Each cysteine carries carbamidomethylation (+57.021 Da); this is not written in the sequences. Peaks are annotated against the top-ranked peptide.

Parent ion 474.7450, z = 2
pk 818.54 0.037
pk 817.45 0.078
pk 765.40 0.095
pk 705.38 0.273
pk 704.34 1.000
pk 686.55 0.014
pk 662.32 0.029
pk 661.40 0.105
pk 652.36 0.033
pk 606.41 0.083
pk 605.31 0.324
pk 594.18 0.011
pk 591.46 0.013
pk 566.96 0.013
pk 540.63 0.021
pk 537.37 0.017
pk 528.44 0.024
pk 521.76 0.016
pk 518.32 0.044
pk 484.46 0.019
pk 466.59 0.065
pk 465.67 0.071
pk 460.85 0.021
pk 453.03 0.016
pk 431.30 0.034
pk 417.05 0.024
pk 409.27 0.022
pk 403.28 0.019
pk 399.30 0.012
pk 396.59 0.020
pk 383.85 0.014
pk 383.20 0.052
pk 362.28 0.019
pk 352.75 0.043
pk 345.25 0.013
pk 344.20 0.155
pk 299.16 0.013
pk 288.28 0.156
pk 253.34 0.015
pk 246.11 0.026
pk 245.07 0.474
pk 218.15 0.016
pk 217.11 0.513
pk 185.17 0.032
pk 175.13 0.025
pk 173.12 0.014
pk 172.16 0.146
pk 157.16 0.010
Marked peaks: 175.13: y1 +R | 288.28: y2 +L | 605.31: y5 +SDD | 704.34: y6 +V | 352.75: y6²⁺ | 817.45: y7 +L | 409.27: y7²⁺ | 245.07: b2 +ML | 344.20: b3 +V | 431.30: b4 +S | 661.40: b6 +DD | 217.11: a2 | 465.67: precursor-H2O²⁺ | 606.41: y5 13C | 662.32: b6 13C | 705.38: y6 13C | 818.54: y7 13C
Top hit: MLVSDDLR - 99%
Theoretical neutral mass: 947.4746 Da
Mass error: +0.9 ppm
Intensity explained: 80%
Cleavages seen: 6 of 7
Source protein: Uncharacterized protein (Tb05.6E7.450, Q57UA2)
Residues: 125-132
Organism: Trypanosoma brucei
Neutral mass: 947.475 Da
Order not shown by the fragments: none

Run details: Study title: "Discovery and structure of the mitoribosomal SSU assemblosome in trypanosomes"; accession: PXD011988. Derived from Trypanosoma brucei brucei TREU927. Sample conditions: strain: TREU927; material: affinity-purified mitoribosomal small subunit assembly intermediate. Digested with trypsin. Instrument | LTQ Orbitrap Elite. Expect fragment mass errors of up to 0.5 m/z.